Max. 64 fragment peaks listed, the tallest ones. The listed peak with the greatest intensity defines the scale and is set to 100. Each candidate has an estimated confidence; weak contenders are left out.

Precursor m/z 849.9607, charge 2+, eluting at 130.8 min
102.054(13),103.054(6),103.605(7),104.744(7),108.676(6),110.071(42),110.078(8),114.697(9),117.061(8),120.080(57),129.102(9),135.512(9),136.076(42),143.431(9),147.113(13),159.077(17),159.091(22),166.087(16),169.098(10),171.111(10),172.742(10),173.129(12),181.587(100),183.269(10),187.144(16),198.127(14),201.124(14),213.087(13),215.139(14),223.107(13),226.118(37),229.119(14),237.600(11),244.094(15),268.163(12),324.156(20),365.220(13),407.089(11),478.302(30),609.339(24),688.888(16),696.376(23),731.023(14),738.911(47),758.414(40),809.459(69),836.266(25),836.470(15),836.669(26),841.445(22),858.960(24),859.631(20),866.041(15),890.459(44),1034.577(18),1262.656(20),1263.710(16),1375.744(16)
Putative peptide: MPPLGISLPQVELTGF
Assignment confidence: confident
PTMs: none | Formula: C79H127N17O22S | Calculated mass: 1697.9062 Da | Precursor error: +0.4 ppm | Backbone bonds with an ion: 8 of 15 | Protein match: Periaxin (PRX, Q9BXM0) | Position in protein: 1145-1160 | Organism: Homo sapiens | Precursor neutral mass: 1697.907 Da | Cleavage: one end was not made by the enzyme | Order taken from the database: M1-I6, P9-Q10, V11-E12
Identified fragments: y(1) 166.087, y(2) 223.107, y(3) 324.156, y(8) 890.459, b(6) 609.339, b(7) 696.376, b(8) 809.459, b(10) 1034.577, b(12) 1262.656, b(13) 1375.744, prec-NH3++ 841.445, int. PLG 268.163, int. PPLG 365.220, int. PPLGI 478.302, imm(E) 102.054, imm(F) 120.080

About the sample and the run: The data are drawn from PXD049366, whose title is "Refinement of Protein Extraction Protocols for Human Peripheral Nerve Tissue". The biological material was derived from Homo sapiens. Sample details: material: sural nerve tissue, fresh frozen; extract: RIPA buffer then 8 M urea, Bullet Blender; dose: 10000 µg tissue. The peptides come from proteins digested with trypsin. Acquisition details: instrument Orbitrap Eclipse, fragmentation HCD.